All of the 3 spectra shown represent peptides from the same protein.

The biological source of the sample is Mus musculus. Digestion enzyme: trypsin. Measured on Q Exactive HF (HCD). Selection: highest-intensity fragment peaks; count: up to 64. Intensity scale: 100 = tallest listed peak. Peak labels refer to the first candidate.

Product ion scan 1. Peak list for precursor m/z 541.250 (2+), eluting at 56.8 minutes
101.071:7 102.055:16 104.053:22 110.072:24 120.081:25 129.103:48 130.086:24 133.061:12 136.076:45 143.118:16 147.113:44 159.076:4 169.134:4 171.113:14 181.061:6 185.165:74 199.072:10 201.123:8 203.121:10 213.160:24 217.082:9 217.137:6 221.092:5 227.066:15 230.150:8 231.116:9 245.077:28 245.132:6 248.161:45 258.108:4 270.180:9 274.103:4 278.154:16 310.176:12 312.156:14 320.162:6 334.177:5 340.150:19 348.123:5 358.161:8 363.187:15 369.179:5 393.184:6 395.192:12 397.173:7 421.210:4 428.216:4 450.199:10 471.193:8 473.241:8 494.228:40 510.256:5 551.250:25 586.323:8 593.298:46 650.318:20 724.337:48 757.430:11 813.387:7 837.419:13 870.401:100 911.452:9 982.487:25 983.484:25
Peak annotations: 147.113 [y(1) +K]; 248.161 [y(2) +T]; 363.187 [y(3) +D]; 494.228 [y(4) +M]; 593.298 [y(5) +V]; 724.337 [y(6) +M]; 837.419 [y(7) +I]; 245.077 [b(2) +ED]; 358.161 [b(3) +I]; 129.103 [y(1)-H2O]; 130.086 [y(1)-NH3]; 230.150 [y(2)-H2O]; 227.066 [b(2)-H2O]; 340.150 [b(3)-H2O]; 471.193 [b(4)-H2O]; 102.055 [a(1)]; 217.082 [a(2)]; 348.123 [MDT internal]; 104.053 [immonium M]
Putative peptide: EDIMVMDTK (high)
Apparently also in the isolation window: VLGYVTGDMK/2 at m/z 541.78, with 213.160 [b(2)]; 270.180 [b(3)]; 278.154 [y(2)]; 450.199 [y(4)]; 551.250 [y(5)]; 650.318 [y(6)]; 870.401 [y(8)]; 983.484 [y(9)]

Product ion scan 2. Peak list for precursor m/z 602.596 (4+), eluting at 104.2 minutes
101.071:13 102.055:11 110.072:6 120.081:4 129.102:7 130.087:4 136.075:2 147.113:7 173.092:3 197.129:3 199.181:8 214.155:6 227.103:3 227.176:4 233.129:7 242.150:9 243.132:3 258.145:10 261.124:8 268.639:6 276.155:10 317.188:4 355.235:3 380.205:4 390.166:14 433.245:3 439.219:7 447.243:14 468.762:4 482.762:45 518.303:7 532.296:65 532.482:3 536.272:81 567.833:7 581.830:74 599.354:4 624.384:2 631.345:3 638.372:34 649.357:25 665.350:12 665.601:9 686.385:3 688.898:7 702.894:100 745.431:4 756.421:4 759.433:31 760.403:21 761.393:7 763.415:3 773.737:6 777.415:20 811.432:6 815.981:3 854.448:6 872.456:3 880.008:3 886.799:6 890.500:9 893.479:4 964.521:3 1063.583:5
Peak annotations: 147.113 [y(1) +K]; 276.155 [y(2) +E]; 439.219 [y(3) +Y]; 536.272 [y(4) +P]; 268.639 [y(4)++]; 649.357 [y(5) +I]; 777.415 [y(6) +Q]; 890.500 [y(7) +L]; 227.176 [b(2) +LL]; 756.421 [b(7)]; 893.479 [b(8) +H]; 447.243 [b(8)++]; 964.521 [b(9) +A]; 482.762 [b(9)++]; 1063.583 [b(10) +V]; 532.296 [b(10)++]; 581.830 [b(11)++ +V]; 638.372 [b(12)++ +L]; 702.894 [b(13)++ +E]; 759.433 [b(14)++ +L]; 815.981 [b(15)++ +L]; 880.008 [b(16)++ +Q]; 129.102 [y(1)-H2O]; 130.087 [y(1)-NH3]; 258.145 [y(2)-H2O]; 631.345 [y(5)-H2O]; 380.205 [y(6)-H2O++]; 199.181 [a(2)]; 214.155 [LQ-CO internal]; 233.129 [PY-CO internal]; 242.150 [LQ internal]; 243.132 [LE internal]; 261.124 [PY internal]; 355.235 [LLQ internal]; 390.166 [PYE internal]; 101.071 [immonium Q]; 102.055 [immonium E]; 110.072 [immonium H]; 136.075 [immonium Y]
Putative peptide: LLRNMGAHAVVLELLQIPYEK (high)

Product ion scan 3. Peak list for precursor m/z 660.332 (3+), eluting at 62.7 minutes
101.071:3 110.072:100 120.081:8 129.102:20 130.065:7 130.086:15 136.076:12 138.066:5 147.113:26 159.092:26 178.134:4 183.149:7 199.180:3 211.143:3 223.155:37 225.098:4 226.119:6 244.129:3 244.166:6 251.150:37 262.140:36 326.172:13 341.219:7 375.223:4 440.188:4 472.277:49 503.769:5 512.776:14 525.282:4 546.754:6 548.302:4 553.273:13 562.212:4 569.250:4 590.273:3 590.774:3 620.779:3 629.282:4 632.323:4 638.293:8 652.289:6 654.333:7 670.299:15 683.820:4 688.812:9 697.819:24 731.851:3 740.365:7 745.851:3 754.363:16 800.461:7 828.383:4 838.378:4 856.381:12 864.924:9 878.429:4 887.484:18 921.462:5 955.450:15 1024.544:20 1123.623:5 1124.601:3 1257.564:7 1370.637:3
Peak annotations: 147.113 [y(1) +K]; 262.140 [y(2) +D]; 375.223 [y(3) +I]; 472.277 [y(4) +P]; 887.484 [y(8)]; 1024.544 [y(9) +H]; 512.776 [y(9)++]; 1123.623 [y(10) +V]; 864.924 [y(15)++]; 921.462 [y(16)++ +L]; 251.150 [b(2) +HL]; 569.250 [b(5) +CTN]; 670.299 [b(6) +T]; 856.381 [b(7) +W]; 955.450 [b(8) +V]; 546.754 [b(9)++ +H]; 590.273 [b(10)++ +S]; 697.819 [b(12)++ +TN]; 754.363 [b(13)++ +I]; 129.102 [y(1)-H2O]; 130.086 [y(1)-NH3]; 244.129 [y(2)-H2O]; 503.769 [y(9)-H2O++]; 652.289 [b(6)-H2O]; 688.812 [b(12)-H2O++]; 745.851 [b(13)-NH3++]; 223.155 [a(2)]; 828.383 [a(7)]; 654.333 [precursor-H2O+++]; 183.149 [IP-CO internal]; 211.143 [IP internal]; 225.098 [HS internal]; 326.172 [PID internal]; 440.188 [HSTN internal]; 110.072 [immonium H]; 159.092 [immonium W]; 590.774 [b(10)++ isotope]
Putative peptide: HLCTNTWVHSTNIPIDK (high)

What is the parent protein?
Inositol 1,4,5-trisphosphate-gated calcium channel ITPR1 (Itpr1, P11881).